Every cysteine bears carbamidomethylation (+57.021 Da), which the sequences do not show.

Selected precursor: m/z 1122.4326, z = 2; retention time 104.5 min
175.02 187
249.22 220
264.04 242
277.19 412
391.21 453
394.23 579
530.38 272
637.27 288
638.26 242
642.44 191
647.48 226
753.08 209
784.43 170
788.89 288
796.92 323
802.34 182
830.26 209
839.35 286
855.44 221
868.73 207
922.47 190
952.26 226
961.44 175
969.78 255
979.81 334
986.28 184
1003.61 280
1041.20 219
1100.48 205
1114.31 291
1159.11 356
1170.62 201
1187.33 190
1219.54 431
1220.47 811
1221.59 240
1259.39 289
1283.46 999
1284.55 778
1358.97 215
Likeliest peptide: FEMCDDYPSLMAM(ox)GWCSK
Estimated confidence: medium, 80%
Next best: FEMCDDYPSLM(ox)AMGWCSK (very low, 10%)
Protein match: Beta-crystallin A2 (cryba2a, Q6IQU2) | Organism: Danio rerio | Measured neutral mass: 2242.851 Da
Interpreted peaks for the leading candidate:
| m/z | ion |
|---|---|
| 394.23 | y_3 +CSK |
| 637.27 | y_5 +GW |
| 784.43 | y_6 +M(ox) |
| 855.44 | y_7 +A |
| 1283.46 | y_11 |
| 642.44 | y_11(2+) |
| 277.19 | b_2 +FE |
| 961.44 | b_7 |
| 249.22 | a_2 |
| 1114.31 | prec-NH3(2+) |
| 1284.55 | y_11 isotope |

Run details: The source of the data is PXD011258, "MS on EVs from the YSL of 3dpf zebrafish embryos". The biological source of the sample is Danio rerio. Sample conditions: material: extracellular vesicles. The peptides result from digestion with trypsin. The fragmentation method was HCD, and the measurements were made on LTQ Orbitrap. Fragments were measured at unit resolution, so match them within 0.5 m/z.